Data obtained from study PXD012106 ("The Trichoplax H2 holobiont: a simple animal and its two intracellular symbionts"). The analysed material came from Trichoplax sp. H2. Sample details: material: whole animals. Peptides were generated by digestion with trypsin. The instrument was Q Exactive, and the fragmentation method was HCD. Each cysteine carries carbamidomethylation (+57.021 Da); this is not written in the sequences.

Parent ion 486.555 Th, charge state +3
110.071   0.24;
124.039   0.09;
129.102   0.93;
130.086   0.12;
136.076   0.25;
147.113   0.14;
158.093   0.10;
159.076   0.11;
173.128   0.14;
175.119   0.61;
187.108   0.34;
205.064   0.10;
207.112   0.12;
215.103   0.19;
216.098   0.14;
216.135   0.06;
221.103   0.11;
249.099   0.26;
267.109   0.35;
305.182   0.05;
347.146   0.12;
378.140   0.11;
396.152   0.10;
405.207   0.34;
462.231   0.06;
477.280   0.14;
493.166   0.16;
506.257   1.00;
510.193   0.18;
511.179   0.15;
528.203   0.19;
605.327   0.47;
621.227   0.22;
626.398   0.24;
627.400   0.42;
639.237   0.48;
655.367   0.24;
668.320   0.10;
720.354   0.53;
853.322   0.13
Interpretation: EHEDQVDVTTER (confidence 99%)
PTMs: none; Bond coverage: 9 of 11; Protein: F-actin-capping protein subunit alpha (TRIADDRAFT_23547, B3RV08); Residues: 214-225; Precursor neutral mass: 1456.643 Da; Stretches of unproven order: E1-H2, T10-E11
Annotated peaks:
110.071  imm(H)
158.093  y1-NH3
175.119  y1
187.108  internal VD-CO
215.103  internal VD
249.099  b2-H2O
267.109  b2
378.140  b3-H2O
396.152  b3
405.207  y3
493.166  b4-H2O
506.257  y4
510.193  internal HEDQ
511.179  b4
605.327  y5
621.227  b5-H2O
639.237  b5
720.354  y6